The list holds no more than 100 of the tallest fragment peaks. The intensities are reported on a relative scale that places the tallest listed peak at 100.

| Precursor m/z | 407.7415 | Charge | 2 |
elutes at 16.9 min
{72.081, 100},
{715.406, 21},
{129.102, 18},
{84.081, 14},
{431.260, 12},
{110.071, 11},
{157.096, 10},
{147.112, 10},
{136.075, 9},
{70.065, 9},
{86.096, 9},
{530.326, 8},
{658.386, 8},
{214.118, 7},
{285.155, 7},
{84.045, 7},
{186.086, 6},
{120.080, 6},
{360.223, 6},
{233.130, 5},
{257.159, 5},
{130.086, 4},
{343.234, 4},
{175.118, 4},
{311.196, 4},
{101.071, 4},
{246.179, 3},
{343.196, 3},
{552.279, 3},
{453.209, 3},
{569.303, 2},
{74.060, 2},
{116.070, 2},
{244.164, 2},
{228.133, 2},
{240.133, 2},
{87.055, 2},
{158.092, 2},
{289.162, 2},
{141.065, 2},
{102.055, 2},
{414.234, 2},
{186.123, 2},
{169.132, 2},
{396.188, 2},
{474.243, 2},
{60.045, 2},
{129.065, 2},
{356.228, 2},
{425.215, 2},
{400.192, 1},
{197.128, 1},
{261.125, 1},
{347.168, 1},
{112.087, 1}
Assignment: VGGAVANVK
Est. probability: 99%
Lower-ranked matches: none found
Calculated mass: 813.4709 Da
Error: -2.9 ppm
Bonds covered: 8 of 8
Protein: Tumor protein D54 (MEDL_47213, A0A8S3TM87)
Protein's organism: Mytilus edulis
Precursor neutral mass: 813.468 Da
Ion assignments: 72.081: immonium V | 84.081: immonium K-NH3 | 87.055: immonium N | 101.071: int. GA-CO | 129.065: int. GA | 129.102: a2 | 130.086: y1-NH3 | 147.112: y1 | 157.096: b2 | 158.092: int. AN-CO | 186.086: int. AN | 186.123: a3 | 214.118: b3 | 228.133: int. GAV | 246.179: y2 | 257.159: a4 | 285.155: b4 | 343.196: y3-NH3 | 360.223: y3 | 414.234: y4-NH3 | 431.260: y4 | 530.326: y5 | 552.279: b7-NH3 | 569.303: b7 | 658.386: y7 | 715.406: y8

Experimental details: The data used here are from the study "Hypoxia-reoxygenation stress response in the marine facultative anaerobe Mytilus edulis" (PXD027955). Sampled organism(s): Mytilus edulis. Digest: trypsin. Spectrometer: Q Exactive.